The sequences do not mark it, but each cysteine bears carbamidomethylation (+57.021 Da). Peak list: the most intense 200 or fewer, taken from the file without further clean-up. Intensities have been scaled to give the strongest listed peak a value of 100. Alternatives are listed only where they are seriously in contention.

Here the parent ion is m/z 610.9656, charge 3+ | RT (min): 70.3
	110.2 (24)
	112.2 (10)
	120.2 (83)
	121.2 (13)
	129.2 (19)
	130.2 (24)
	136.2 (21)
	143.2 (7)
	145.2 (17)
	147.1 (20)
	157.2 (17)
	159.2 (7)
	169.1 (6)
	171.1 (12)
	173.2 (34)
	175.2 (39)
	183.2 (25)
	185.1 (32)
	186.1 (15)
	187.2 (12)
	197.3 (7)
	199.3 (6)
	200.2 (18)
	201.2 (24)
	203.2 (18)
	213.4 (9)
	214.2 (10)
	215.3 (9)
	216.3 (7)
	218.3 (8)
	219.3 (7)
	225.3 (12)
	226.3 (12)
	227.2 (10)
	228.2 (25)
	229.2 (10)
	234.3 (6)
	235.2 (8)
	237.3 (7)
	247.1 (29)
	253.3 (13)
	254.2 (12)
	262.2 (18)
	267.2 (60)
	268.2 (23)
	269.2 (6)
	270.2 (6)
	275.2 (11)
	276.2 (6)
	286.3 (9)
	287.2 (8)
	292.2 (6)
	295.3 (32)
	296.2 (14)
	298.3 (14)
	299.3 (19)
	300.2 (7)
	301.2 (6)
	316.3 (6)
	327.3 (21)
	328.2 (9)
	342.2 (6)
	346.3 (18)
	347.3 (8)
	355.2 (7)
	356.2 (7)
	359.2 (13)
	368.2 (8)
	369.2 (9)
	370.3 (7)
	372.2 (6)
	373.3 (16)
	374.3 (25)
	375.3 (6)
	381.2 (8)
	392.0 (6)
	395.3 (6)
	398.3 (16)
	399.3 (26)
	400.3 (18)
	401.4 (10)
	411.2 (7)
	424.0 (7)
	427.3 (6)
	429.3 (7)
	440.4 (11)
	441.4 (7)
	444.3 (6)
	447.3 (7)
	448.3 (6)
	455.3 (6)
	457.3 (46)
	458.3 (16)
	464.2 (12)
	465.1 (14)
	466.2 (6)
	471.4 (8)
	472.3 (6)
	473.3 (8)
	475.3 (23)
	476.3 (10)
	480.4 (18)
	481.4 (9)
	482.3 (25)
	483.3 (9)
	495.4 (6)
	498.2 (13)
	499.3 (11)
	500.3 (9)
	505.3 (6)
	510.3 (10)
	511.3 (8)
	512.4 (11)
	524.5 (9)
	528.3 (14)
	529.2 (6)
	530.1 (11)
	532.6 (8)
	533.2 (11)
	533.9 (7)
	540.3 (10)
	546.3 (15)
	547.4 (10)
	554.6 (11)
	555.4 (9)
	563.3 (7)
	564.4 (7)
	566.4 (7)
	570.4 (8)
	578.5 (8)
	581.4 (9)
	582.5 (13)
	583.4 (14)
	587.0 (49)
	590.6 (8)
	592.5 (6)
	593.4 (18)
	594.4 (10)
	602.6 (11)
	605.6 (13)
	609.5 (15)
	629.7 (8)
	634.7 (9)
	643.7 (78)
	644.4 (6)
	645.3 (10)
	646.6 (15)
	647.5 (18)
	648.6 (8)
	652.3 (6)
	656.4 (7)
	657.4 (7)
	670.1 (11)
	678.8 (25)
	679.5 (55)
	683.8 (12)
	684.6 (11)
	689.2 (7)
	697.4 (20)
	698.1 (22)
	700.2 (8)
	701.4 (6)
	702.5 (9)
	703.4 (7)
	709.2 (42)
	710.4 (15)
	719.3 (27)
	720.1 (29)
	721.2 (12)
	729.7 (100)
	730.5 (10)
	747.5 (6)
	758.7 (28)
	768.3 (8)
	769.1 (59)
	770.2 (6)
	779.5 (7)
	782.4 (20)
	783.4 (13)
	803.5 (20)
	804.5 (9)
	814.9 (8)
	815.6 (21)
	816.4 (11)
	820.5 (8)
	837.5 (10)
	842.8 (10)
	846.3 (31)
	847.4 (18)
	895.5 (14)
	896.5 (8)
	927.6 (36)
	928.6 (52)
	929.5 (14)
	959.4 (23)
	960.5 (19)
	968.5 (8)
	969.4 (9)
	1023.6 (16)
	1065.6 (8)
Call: (pyro)-QYVTALNVIHYM(ox)HDK, 0.99
Calculated monoisotopic mass: 1829.8771 Da
Intensity explained: 24%
Bond coverage: 12 of 14
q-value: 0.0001
Residues the ladder does not order: A5-L6, Y11-M12
Assigned peaks:
Imm-H: 110.2
b_1: 112.2
Imm-Y: 136.2
y_1: 147.1
a_2: 247.1
y_2: 262.2
b_2: 275.2
b_3-H2O: 356.2
b_3: 374.3
b_3 iso1: 375.3
y_3: 399.3
b_4-H2O: 457.3
b_4-H2O iso1: 458.3
b_4: 475.3
y_7 2+: 480.4
b_5-H2O or y_4-H2O: 528.3
y_8 2+: 530.1
y_4 or b_5: 546.3
y_9 2+: 587.0
y_10 2+ or b_11 2+: 643.7
y_11 2+: 678.8
y_5: 709.2
y_12 2+: 729.7
y_6: 846.3
y_6 iso1: 847.4
y_7: 959.4

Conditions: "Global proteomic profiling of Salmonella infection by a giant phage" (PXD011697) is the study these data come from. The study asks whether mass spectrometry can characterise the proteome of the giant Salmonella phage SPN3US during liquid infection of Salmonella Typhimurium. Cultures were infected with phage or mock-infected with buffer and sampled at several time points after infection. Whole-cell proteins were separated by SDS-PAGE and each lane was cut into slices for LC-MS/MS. Sample details: organism: Salmonella enterica serovar Typhimurium; material: cells; medium: M9CA medium with glucose. Enzyme: trypsin. The instrument used was Orbitrap Fusion Lumos. MS2 resolution: low (0.5 m/z tolerance).